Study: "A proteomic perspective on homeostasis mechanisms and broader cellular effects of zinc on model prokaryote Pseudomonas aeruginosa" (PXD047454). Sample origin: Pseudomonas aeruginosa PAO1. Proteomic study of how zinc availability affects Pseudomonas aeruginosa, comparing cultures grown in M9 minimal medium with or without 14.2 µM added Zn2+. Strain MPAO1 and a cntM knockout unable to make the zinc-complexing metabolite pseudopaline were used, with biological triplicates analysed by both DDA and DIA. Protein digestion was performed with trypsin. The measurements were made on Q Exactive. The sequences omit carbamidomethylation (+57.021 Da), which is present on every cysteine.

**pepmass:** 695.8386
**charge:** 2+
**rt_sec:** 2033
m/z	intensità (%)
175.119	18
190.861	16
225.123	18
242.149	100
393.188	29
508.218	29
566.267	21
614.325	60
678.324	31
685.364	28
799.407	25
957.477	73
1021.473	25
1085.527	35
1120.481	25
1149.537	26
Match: LQQGTNAAVDAM[+15.9949]R, probability 0.99
Modifications: oxidation on M12 | Molecular formula: C55H95N19O21S | Calculated mass: 1389.6671 Da | Source protein: Methyl-accepting chemotaxis protein CtpM (ctpM, Q9I0I6) | Protein's organism: Pseudomonas aeruginosa | Precursor neutral mass: 1389.663 Da
Peak annotations: 242.149 b2, 957.477 y10-CH4SO, 614.325 y6-CH4SO, 1085.527 y11-CH4SO, 678.324 y6, 508.218 y4, 393.188 y3, 685.364 y7-CH4SO, 1149.537 y11, 1021.473 y10, 799.407 y8-CH4SO, 566.267 y11-H2O^2+, 225.123 b2-NH3, 175.119 y1